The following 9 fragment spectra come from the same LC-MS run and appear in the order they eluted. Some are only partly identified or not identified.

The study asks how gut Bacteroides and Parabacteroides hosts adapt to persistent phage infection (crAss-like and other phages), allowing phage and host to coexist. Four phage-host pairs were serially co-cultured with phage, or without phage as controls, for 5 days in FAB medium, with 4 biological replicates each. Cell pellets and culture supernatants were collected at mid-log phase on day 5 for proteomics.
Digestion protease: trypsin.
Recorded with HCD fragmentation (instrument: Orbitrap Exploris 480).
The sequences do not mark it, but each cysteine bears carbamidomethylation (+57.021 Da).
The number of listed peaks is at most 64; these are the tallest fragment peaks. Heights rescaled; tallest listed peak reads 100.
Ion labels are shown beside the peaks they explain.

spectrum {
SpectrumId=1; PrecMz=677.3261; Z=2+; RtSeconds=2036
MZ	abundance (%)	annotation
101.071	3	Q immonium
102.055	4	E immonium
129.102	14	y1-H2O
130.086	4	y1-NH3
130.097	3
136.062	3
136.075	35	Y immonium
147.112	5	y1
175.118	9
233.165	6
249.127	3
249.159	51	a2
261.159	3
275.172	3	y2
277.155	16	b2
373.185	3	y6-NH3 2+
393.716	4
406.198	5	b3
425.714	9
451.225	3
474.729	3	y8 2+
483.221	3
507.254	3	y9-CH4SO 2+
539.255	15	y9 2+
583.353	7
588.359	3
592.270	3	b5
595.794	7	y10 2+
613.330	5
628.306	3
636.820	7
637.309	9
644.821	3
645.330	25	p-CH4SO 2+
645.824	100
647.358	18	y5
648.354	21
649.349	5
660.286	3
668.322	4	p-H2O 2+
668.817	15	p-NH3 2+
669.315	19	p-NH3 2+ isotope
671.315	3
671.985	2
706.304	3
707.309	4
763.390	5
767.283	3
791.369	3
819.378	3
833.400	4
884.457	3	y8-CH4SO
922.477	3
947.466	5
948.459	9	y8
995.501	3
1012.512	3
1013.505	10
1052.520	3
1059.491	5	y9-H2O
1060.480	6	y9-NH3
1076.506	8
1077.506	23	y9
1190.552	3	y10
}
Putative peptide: YIEN[+0.9840]ADPM[+15.9949]KQK - leaning, 80% / other - doubtful, 20%

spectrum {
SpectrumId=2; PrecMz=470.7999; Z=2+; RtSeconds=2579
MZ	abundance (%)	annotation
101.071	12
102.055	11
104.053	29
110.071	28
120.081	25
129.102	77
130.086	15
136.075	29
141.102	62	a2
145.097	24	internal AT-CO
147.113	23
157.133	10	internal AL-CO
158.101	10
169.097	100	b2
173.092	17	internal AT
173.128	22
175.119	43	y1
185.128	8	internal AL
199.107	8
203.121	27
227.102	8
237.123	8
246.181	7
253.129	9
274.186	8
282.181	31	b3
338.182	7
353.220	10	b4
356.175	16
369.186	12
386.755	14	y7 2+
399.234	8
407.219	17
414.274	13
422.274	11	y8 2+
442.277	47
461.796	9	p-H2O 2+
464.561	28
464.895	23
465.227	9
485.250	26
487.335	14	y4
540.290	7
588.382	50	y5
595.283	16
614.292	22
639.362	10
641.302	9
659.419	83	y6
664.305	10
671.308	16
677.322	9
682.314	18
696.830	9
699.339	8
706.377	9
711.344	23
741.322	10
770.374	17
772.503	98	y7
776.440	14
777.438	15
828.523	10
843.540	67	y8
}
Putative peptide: PALATAIKR - confident, 99%
Formula: C42H77N13O11; Monoisotopic mass: 939.5866 Da; Bond coverage: 6 of 8; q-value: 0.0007

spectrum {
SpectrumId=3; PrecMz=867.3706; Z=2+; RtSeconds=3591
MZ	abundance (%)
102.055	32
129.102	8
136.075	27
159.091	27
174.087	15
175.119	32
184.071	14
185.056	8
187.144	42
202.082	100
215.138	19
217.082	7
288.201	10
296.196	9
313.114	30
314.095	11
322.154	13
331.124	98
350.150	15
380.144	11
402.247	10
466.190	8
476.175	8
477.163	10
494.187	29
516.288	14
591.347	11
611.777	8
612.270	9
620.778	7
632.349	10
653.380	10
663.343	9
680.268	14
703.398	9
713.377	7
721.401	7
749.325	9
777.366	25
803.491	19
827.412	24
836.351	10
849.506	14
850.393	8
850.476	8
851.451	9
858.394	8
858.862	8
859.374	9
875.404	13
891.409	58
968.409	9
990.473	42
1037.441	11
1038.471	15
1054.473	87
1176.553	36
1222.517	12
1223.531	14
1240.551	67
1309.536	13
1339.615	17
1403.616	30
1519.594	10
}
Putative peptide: unassigned

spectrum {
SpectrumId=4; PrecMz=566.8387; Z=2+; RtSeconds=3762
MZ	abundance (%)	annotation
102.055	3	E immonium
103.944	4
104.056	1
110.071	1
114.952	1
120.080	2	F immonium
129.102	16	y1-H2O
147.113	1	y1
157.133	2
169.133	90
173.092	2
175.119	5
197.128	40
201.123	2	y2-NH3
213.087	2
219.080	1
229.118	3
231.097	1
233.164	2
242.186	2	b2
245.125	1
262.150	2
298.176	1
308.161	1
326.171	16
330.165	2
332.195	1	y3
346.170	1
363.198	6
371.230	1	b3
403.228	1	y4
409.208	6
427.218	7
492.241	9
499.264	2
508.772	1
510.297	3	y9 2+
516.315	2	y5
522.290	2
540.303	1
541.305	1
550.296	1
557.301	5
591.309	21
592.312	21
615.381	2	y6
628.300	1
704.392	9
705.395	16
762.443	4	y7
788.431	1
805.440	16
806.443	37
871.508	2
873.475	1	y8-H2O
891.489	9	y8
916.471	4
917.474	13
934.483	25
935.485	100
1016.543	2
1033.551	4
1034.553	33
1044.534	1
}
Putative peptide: LKEFVLANAK - fairly confident, 90%
Formula: C53H89N13O14; Monoisotopic mass: 1131.6652 Da; Bond coverage: 8 of 9; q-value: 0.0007

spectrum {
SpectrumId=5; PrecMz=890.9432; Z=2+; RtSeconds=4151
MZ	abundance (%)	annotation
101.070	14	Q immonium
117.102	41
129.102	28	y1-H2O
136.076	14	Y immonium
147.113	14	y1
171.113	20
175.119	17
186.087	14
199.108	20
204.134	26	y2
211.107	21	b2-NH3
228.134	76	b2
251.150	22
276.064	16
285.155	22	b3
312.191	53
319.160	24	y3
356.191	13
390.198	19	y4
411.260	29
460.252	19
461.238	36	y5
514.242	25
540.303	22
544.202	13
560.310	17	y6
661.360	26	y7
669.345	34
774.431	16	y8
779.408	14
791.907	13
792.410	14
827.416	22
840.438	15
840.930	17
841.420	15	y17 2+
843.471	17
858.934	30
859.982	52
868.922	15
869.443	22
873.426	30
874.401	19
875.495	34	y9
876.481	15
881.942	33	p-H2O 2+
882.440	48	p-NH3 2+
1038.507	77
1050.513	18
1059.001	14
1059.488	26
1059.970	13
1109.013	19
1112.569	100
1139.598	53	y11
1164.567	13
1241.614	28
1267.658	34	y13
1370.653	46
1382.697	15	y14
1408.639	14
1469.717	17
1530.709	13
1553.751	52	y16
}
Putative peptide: VQGNDGATYTLTVAAN[+0.9840]GK - confident, 99%
Formula: C75H121N21O29; Monoisotopic mass: 1779.8639 Da; Bond coverage: 15 of 17; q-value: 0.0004

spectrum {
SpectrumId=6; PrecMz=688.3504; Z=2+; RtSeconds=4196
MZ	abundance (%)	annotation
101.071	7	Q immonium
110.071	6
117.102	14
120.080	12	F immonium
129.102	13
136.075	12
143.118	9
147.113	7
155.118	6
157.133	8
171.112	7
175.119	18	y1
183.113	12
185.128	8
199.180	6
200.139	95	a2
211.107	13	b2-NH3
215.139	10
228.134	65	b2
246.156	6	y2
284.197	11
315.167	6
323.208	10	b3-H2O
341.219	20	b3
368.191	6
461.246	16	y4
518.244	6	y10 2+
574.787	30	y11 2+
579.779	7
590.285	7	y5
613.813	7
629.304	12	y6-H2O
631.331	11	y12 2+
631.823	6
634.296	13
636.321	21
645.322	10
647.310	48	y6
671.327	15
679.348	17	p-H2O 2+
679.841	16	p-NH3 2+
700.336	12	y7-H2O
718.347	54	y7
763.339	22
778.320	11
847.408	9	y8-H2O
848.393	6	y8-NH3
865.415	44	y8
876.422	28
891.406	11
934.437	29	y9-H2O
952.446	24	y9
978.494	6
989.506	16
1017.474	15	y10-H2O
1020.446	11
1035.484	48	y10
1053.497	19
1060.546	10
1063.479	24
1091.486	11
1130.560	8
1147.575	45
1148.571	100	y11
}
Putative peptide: NLLT[-18.0106]SFAGESQAR - leaning, 70% / NLLTS[-18.0106]FAGESQAR - doubtful, 20%

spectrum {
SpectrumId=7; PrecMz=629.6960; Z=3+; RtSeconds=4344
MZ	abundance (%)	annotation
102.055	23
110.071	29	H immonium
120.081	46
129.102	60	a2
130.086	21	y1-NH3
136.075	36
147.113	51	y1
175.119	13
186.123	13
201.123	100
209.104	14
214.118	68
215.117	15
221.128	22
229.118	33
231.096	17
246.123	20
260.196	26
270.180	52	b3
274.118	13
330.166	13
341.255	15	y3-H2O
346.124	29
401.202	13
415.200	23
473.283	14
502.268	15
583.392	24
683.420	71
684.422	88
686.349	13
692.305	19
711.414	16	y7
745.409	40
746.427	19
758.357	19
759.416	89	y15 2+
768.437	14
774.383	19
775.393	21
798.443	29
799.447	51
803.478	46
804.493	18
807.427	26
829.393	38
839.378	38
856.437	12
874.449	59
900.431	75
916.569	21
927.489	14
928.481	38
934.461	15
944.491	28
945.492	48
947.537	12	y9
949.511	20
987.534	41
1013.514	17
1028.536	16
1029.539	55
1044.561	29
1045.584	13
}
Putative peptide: VGLVPTMGALHVGHASLVK picked at isotope +1 - fairly confident, 85% / other - doubtful, 15%
Formula: C85H144N24O22S; Monoisotopic mass: 1885.0608 Da; Bond coverage: 5 of 18; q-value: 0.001

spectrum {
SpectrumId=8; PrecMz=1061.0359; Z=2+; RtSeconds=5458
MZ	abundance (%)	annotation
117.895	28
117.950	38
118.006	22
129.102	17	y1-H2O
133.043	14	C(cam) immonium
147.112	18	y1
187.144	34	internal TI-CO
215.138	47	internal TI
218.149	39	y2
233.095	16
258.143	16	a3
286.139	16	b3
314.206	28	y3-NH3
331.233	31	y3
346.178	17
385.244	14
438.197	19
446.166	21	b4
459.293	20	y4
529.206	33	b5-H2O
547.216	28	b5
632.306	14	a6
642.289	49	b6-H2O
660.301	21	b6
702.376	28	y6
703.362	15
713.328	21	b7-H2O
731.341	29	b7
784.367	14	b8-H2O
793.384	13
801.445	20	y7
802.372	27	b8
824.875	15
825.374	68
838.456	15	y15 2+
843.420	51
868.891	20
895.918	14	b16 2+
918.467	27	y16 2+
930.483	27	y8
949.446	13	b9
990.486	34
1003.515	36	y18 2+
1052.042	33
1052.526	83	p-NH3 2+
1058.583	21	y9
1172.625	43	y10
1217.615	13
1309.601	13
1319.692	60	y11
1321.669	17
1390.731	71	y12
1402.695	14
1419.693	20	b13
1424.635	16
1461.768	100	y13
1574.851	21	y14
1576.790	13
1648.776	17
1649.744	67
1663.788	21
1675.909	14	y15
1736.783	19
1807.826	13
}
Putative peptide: N[+0.9840]GLCTIAAFNKEVNEQLAK - confident, 99%
Formula: C91H149N25O31S; Monoisotopic mass: 2120.0572 Da; Bond coverage: 16 of 18; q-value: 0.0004

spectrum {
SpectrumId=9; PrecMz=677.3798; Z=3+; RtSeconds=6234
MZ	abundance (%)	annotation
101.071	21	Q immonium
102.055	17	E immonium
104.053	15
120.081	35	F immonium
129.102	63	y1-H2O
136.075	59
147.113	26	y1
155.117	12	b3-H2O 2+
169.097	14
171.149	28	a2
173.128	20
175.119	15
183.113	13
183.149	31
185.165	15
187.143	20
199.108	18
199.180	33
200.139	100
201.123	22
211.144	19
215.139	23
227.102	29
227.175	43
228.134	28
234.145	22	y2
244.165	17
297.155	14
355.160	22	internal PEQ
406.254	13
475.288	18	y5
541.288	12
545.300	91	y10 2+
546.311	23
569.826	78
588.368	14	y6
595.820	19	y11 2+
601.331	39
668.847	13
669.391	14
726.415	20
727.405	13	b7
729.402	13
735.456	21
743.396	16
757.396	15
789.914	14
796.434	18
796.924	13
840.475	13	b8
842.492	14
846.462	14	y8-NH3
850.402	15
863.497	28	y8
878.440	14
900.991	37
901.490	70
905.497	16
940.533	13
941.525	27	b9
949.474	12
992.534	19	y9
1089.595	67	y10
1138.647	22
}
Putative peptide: VVKDLN[+0.9840]GLTPEQFLAAVSK - tentative, 40% / VVKDLNGLTPEQFLAAVSK picked at isotope +1 - doubtful, 15% / other - tentative, 45%